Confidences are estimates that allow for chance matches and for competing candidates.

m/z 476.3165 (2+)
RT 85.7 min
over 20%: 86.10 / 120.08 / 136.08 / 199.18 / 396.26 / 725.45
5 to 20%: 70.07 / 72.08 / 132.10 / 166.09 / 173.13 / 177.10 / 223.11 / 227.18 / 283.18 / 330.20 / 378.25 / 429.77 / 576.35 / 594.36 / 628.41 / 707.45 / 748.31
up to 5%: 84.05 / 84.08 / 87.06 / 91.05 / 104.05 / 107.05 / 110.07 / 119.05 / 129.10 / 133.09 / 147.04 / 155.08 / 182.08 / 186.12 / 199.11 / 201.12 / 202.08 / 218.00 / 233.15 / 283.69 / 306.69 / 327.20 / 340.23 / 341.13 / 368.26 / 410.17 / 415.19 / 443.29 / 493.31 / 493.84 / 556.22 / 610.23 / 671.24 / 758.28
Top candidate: LLPGKLPTL
Confidence: 99%
Runners-up: none
Modifications: none | Theoretical neutral mass: 950.6165 Da | Error: +2.1 ppm | Bonds covered: 6 of 8 | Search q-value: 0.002 | Protein: WASH complex subunit 2A (WASHC2A, Q641Q2) | Position in protein: 561-569 | Species: Homo sapiens | Measured neutral mass: 950.618 Da | Order taken from the database: G4-K5
Ions assigned: [(132.10, "y1"), (233.15, "y2"), (330.20, "y3"), (443.29, "y4"), (628.41, "y6"), (725.45, "y7"), (227.18, "b2"), (707.45, "y7-H2O"), (199.18, "a2"), (155.08, "int(PG)"), (186.12, "int(GK)"), (199.11, "int(PT)"), (283.18, "int(PGK)"), (396.26, "int(LPGK)"), (493.31, "int(PGKLP)"), (594.36, "int(PGKLPT)"), (70.07, "imm P"), (84.08, "imm K-NH3"), (86.10, "imm L/I")]

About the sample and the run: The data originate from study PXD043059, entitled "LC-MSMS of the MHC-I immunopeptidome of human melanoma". Species: Homo sapiens. Recorded for this sample: extract: MHC class I immunoprecipitated peptides. Prep note: protease digestion skipped. The experiment used orbitrap as its mass spectrometer.